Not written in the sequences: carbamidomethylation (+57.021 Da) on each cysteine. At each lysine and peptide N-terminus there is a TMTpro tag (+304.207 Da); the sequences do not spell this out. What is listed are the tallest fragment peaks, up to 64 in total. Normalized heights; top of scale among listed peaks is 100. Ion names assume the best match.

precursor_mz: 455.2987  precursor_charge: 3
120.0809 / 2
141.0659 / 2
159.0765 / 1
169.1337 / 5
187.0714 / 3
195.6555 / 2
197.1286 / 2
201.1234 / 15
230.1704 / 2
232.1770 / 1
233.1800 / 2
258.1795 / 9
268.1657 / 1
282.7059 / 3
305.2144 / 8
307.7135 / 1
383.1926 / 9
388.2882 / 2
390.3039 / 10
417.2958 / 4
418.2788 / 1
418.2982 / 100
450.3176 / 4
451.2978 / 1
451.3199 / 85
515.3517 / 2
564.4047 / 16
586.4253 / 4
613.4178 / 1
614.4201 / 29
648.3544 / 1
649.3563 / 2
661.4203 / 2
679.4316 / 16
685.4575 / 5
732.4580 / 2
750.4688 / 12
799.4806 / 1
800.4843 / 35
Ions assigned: 451.32 = y1 | 564.40 = y2 | 282.71 = y2(2+) | 679.43 = y3 | 750.47 = y4 | 418.30 = b1 | 515.35 = b2 | 614.42 = b3 | 685.46 = b4 | 800.48 = b5 | 661.42 = y3-H2O | 732.46 = y4-H2O | 390.30 = a1 | 586.43 = a3 | 159.08 = int(AD-CO) | 169.13 = int(PV-CO) | 187.07 = int(AD) | 197.13 = int(PV) | 268.17 = int(PVA) | 383.19 = int(PVAD) | 305.21 = cleaved tag
Match: IPVADIK
How sure: 60%
Lower-ranked matches: LPVADIK (40%)
These differ only by I and L, which have the same mass.

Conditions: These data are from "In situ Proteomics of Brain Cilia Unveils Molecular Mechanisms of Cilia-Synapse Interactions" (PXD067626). The sample originates from Mus musculus. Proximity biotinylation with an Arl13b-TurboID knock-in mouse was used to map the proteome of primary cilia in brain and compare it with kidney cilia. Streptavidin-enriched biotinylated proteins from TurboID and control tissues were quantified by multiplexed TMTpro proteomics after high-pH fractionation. Experimental condition: extract: streptavidin-enriched biotinylated proteins; fraction: fraction 7. Proteolysis was carried out with trypsin. Fragmentation = HCD.